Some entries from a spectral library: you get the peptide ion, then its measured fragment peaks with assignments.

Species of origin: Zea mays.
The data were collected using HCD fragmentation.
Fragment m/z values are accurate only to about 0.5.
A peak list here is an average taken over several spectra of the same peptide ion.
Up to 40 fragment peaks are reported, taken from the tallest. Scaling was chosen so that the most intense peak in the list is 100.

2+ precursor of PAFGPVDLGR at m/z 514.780
[120.23,53] "F immonium"
[121.21,7]
[129.19,13]
[130.14,6]
[141.17,81] "a2"
[143.20,6]
[147.21,6]
[155.07,7]
[169.05,98] "b2"
[170.04,8]
[171.04,7]
[173.14,14]
[175.13,19] "y1"
[201.11,7]
[219.14,9]
[226.12,6]
[231.12,9]
[232.13,7] "y2"
[272.16,8]
[312.10,8]
[316.16,12] "b3"
[328.64,24] "y6++"
[333.13,6]
[345.20,64] "y3"
[346.19,10]
[369.12,7]
[373.11,12] "b4"
[385.17,9]
[460.20,18] "y4"
[504.18,6]
[509.90,7]
[559.30,10] "y5"
[656.31,49] "y6"
[657.28,14] "y6 13C"
[713.38,82] "y7"
[714.35,28] "y7 13C"
[860.45,100] "y8"
[861.46,48] "y8 13C"
[931.46,61] "y9"
[932.45,31] "y9 13C"
Conf.: confident

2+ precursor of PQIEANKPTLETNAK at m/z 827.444
[129.41,18]
[147.20,11] "y1"
[178.10,15]
[198.16,14] "a2"
[210.06,9]
[226.15,100] "b2"
[332.32,8] "y3"
[339.25,23] "b3"
[354.16,8]
[433.26,19] "y4"
[468.27,17] "b4"
[539.36,14] "b5"
[562.38,12] "y5"
[608.47,10]
[636.41,9] "b6-NH3"
[653.41,14] "b6"
[704.60,10]
[715.24,14] "y13++"
[731.53,11]
[761.22,13]
[762.16,9]
[770.32,16]
[779.59,31]
[781.62,11] "b7"
[784.60,35]
[809.78,17]
[819.05,25]
[855.59,13] "y8-H2O"
[873.55,81] "y8"
[874.53,16] "y8 13C"
[1001.66,16] "y9"
[1115.63,20] "y10"
[1116.76,10] "y10 13C"
[1166.61,24]
[1167.57,9]
[1186.73,24] "y11"
[1315.79,27] "y12"
[1316.80,11] "y12 13C"
[1428.87,26] "y13"
[1429.86,10] "y13 13C"
Conf.: confident

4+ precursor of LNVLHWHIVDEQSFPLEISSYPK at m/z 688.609
[136.21,16] "Y immonium"
[183.23,33]
[211.25,23] "b2-NH3"
[228.21,22] "b2"
[244.26,48] "y2"
[245.16,13]
[327.33,19] "b3"
[340.30,24]
[451.04,16] "b7++"
[471.06,12]
[507.52,14] "b8++"
[517.43,29] "y9++"
[518.05,13]
[559.48,12] "b5-H2O"
[581.42,32] "y5"
[614.63,40] "b10++"
[679.12,44] "b11++"
[694.51,28] "y6"
[743.20,45] "b12++"
[763.65,16]
[767.64,19]
[768.74,22]
[777.71,100] "b13-H2O++"
[778.66,21]
[786.72,49] "b13++"
[787.63,12]
[823.54,50] "y7"
[824.52,21] "y7 13C"
[851.25,19] "b14-H2O++"
[900.62,21] "b7"
[901.63,12] "b7 13C"
[936.63,25] "y8"
[937.62,12] "y8 13C"
[940.68,25]
[941.68,18]
[1013.69,17] "b8"
[1033.69,66] "y9"
[1034.67,32] "y9 13C"
[1112.73,20] "b9"
[1227.73,14] "b10"
Conf.: confident